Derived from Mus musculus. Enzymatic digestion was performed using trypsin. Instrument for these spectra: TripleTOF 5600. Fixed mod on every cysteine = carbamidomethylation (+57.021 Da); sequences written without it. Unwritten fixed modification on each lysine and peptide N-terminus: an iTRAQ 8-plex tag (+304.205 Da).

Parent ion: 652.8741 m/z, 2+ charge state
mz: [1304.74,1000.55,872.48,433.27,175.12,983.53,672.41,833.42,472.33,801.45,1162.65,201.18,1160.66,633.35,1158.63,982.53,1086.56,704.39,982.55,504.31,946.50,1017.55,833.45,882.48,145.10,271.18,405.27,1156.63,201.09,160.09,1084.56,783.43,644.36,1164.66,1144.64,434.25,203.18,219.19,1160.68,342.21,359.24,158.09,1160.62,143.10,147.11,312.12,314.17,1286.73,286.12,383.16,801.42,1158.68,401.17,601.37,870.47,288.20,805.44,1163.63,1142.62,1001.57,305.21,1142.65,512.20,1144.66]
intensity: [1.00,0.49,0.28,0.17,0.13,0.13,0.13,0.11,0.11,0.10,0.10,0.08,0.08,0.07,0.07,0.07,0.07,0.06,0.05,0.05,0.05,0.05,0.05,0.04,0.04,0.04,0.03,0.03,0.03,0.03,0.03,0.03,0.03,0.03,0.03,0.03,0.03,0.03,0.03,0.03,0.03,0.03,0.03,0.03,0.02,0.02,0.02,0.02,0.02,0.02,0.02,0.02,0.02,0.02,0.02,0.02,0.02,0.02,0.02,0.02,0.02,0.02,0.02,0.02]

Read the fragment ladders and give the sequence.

The precursor m/z of 652.8741 at charge 2+ translates to a neutral mass of 1303.734 Da.

Take water plus a proton (19.018) as the start and read the y series from the C-terminus:
y1 175.12: +156.10 = R
y2 288.20: +113.08 = L/I
y3 359.24: +71.04 = A
y4 472.33: +113.09 = L/I
y5 601.37: +129.04 = E
y6 672.41: +71.04 = A
y7 801.45: +129.04 = E
y8 872.48: +71.03 = A
Remaining mass between the last y ion and MH+: 432.26 = Q with the terminal +304.21

b ladder as read from the N-terminus, with a proton (1.007) as the base:
b1 433.27: +432.26 = Q with the terminal +304.21
b2 504.31: +71.04 = A
b3 633.35: +129.04 = E
b4 704.39: +71.04 = A
b5 833.42: +129.03 = E
b6 946.50: +113.08 = L/I
b7 1017.55: +71.05 = A
From: last b ion; to: whole peptide (MH+ - H2O); difference: 269.18 = perhaps L/I + R (order unknown)

The matched peptide reads QAEAELALR and has a calculated mass of 1303.740 Da. Note that the steps do not separate L from I.

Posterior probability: 0.99
What each peak is:
| m/z | ion |
|---|---|
| 175.12 | y1 |
| 288.20 | y2 |
| 359.24 | y3 |
| 472.33 | y4 |
| 601.37 | y5 |
| 672.41 | y6 |
| 801.45 | y7 |
| 872.48 | y8 |
| 433.27 | b1 |
| 504.31 | b2 |
| 633.35 | b3 |
| 704.39 | b4 |
| 833.42 | b5 |
| 946.50 | b6 |
| 1017.55 | b7 |
| 158.09 | y1-NH3 |
| 271.18 | y2-NH3 |
| 342.21 | y3-NH3 |
| 783.43 | y7-H2O |
| 405.27 | a1 |
| 644.36 | p-NH3++ |
| 1304.74 | p |
| 314.17 | internal AEL |